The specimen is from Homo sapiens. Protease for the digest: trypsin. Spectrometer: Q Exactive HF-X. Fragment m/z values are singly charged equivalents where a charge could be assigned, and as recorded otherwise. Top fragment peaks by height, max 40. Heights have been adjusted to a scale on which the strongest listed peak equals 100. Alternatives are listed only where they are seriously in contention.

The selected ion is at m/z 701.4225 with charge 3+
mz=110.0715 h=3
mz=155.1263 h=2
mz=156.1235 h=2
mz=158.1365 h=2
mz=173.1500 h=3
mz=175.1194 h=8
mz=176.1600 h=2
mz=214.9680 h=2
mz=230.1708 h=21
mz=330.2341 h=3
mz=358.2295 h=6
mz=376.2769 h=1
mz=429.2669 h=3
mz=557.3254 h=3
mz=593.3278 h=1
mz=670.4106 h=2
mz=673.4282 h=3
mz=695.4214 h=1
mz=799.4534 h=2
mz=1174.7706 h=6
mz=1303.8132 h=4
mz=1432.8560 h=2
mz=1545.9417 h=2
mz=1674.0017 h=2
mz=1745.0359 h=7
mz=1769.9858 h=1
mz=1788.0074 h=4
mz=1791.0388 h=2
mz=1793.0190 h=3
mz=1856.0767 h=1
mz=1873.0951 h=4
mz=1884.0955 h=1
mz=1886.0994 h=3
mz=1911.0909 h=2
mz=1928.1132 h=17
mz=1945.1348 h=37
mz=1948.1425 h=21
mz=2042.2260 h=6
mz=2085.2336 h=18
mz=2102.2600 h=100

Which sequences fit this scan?
[+229.1629]-QAQLEEGK[+229.1629]VK[+229.1629]ER (very strong, 99%)

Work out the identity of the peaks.
175.1194 y1
230.1708 tag ion
330.2341 a1
358.2295 b1
429.2669 b2
557.3254 b3
670.4106 b4
695.4214 parent-H2O 3+
799.4534 b5
1174.7706 y6
1303.8132 y7
1432.8560 y8
1545.9417 y9
1674.0017 y10
1745.0359 y11
2102.2600 parent

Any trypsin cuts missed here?
2 found, after K8 and K10.

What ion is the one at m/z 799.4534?
At m/z 799.4534 the ion is b5, which denotes the first 5 residues (QAQLE), charge 1+.

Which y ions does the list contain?
y1, y6, y7, y8, y9, y10 and y11.

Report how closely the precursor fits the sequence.
-0.3 ppm, based on a calculated m/z of 701.4227.